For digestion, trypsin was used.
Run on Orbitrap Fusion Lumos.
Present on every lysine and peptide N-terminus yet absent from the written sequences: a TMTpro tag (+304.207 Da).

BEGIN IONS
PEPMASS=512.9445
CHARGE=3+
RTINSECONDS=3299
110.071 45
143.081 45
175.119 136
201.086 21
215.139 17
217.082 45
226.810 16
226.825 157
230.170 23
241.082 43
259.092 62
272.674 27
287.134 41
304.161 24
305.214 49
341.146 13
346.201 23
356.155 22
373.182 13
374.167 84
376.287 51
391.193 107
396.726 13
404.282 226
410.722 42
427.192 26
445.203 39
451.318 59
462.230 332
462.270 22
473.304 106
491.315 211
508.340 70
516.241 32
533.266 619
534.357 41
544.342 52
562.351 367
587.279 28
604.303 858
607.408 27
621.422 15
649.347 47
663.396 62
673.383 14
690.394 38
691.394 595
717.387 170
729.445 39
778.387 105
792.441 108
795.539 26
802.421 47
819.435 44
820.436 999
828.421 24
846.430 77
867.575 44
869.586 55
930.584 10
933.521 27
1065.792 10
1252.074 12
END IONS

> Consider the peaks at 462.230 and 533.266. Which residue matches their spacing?
Observed difference: 71.036. Matching residue: alanine (A). Residue mass: 71.037.

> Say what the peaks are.
820.436 = b5 | 604.303 = y6 | 533.266 = y5 | 691.394 = b4 | 562.351 = b3 | 462.230 = y4 | 404.282 = b1 | 491.315 = b2 | 717.387 = y7 | 175.119 = y1 | 792.441 = a5 | 391.193 = y3 | 473.304 = b2-H2O | 374.167 = y3-NH3 | 846.430 = y8 | 259.092 = int. EE | 663.396 = a4 | 544.342 = b3-H2O | 376.287 = a1 | 305.214 = whole tag | 802.421 = b5-H2O | 143.081 = int. AA | 217.082 = int. SE | 241.082 = int. EE-H2O | 534.357 = a3 | 287.134 = y2-NH3 | 445.203 = y4-NH3 | 516.241 = y5-NH3 | 587.279 = y6-NH3 | 933.521 = b6 | 304.161 = y2 | 828.421 = y8-H2O | 201.086 = int. AE | 673.383 = b4-H2O | 373.182 = y3-H2O

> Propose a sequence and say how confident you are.
1) VSAEEIAAASER	almost certain

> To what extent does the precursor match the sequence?
Since the calculated m/z is 512.9445, the error works out to +0.1 ppm.

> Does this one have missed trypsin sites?
No missed sites.

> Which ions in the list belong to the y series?
y1, y2, y3, y4, y5, y6, y7 and y8.